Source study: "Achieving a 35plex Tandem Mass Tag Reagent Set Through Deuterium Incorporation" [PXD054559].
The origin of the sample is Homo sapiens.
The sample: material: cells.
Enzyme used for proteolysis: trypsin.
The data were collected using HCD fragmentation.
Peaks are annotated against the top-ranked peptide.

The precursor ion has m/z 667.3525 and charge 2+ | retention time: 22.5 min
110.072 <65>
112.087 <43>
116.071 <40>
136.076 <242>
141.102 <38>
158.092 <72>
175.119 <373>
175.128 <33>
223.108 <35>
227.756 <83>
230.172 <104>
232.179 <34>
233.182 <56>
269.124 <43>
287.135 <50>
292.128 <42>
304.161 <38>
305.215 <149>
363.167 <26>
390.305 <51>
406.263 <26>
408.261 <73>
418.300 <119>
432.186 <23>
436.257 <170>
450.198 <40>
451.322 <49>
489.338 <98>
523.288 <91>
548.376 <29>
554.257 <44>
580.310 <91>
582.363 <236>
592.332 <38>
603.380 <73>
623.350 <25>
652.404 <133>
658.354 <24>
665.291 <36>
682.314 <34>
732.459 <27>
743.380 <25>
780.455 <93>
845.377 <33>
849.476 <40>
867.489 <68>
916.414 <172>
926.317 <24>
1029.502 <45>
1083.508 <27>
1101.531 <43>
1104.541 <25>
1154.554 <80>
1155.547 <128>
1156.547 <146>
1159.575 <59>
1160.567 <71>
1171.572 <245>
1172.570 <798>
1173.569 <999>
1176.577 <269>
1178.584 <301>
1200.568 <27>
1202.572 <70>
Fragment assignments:
175.12 y1
304.16 y2
554.26 y4
682.31 y5
845.38 y6
916.41 y7
418.30 b1
489.34 b2
652.40 b3
780.46 b4
867.49 b5
158.09 y1-NH3
287.14 y2-NH3
450.20 y3-NH3
665.29 y5-NH3
849.48 b5-H2O
390.31 a1
658.35 p-H2O^2
363.17 internal AYQ
112.09 R-NH3 immonium
136.08 Y immonium
305.22 cleaved tag
Best hit: (+304.21)-IAYQSYER
Estimated confidence: high
Calculated monoisotopic mass: 1332.6999 Da
Mass error: -7.0 ppm
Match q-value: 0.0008
Species: Homo sapiens
Neutral mass: 1332.690 Da